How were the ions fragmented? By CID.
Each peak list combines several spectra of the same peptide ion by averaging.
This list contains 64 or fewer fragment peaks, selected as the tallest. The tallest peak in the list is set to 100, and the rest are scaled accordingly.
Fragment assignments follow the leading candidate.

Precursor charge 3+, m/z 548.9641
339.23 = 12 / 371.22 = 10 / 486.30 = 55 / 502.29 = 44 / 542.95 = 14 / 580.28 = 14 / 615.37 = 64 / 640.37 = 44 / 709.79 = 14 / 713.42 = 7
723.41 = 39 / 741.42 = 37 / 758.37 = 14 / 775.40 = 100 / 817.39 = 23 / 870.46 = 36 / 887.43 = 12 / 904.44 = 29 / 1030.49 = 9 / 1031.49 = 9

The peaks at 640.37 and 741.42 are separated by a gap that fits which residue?
Between the peaks lies a gap of 101.05, matching threonine (T), for which the residue mass is 101.05.

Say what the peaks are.
339.23 is b3; 371.22 is b7^2; 486.30 is b4; 502.29 is y4; 542.95 is prec-18^3; 580.28 is y10^2; 615.37 is y5; 640.37 is b6; 713.42 is a7; 723.41 is b7-18; 741.42 is b7; 758.37 is y6-17; 775.40 is y6; 870.46 is b8; 904.44 is y7; 1030.49 is b9; 1031.49 is b9 isotope

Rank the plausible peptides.
KPIFPGTEC(+57.02)LNQLK - 99%

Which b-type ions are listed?
b3, b4, b6, b7, b8 and b9.

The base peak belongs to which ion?
The annotation at m/z 775.40 is y6, which stands for the last 6 residues (CLNQLK), charge 1+.

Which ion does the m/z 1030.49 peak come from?
mz=1030.49; ion=b9; description=the first 9 residues (KPIFPGTEC), charge 1+